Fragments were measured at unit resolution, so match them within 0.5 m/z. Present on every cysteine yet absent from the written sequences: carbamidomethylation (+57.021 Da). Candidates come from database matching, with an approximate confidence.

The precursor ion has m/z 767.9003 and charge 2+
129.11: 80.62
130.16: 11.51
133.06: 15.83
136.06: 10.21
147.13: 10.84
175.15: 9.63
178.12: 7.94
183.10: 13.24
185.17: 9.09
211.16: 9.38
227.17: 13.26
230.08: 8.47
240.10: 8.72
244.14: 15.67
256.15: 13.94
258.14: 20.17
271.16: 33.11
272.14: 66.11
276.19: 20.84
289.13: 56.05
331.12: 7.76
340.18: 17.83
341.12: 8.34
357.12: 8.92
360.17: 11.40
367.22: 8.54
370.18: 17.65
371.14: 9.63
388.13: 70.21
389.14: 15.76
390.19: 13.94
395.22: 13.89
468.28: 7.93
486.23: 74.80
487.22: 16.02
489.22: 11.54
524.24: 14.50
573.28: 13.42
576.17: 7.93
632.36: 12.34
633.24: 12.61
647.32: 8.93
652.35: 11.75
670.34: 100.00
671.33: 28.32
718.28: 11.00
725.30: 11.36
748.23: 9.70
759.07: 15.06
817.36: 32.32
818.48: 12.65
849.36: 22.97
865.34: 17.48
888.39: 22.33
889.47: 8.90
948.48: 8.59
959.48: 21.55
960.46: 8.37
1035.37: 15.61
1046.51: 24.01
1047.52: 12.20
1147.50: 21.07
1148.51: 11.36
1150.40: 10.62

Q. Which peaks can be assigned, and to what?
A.
m/z 147.13: y1
m/z 276.19: y2
m/z 389.14: y3
m/z 486.23: y4
m/z 573.28: y5
m/z 670.34: y6
m/z 817.36: y7
m/z 888.39: y8
m/z 959.48: y9
m/z 1046.51: y10
m/z 1147.50: y11
m/z 289.13: b2
m/z 388.13: b3
m/z 489.22: b4
m/z 576.17: b5
m/z 647.32: b6
m/z 718.28: b7
m/z 865.34: b8
m/z 129.11: y1-H2O
m/z 468.28: y4-H2O
m/z 652.35: y6-H2O
m/z 271.16: b2-H2O
m/z 272.14: b2-NH3
m/z 370.18: b3-H2O
m/z 133.06: a1
m/z 360.17: a3
m/z 759.07: parent-H2O 2+
m/z 487.22: y4 isotope
m/z 671.33: y6 isotope
m/z 818.48: y7 isotope
m/z 889.47: y8 isotope
m/z 960.46: y9 isotope
m/z 1047.52: y10 isotope
m/z 1148.51: y11 isotope

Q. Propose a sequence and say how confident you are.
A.
* CKVTSAAFPSPIEK | 99%

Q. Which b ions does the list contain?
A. b2, b3, b4, b5, b6, b7 and b8.

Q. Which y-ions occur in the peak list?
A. y1, y2, y3, y4, y5, y6, y7, y8, y9, y10 and y11.

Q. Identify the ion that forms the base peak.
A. m/z: 670.34 | Ion: y6 | Description: the last 6 residues (PSPIEK), charge 1+

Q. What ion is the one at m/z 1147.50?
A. m/z: 1147.50 | Ion: y11 | Description: the last 11 residues (TSAAFPSPIEK), charge 1+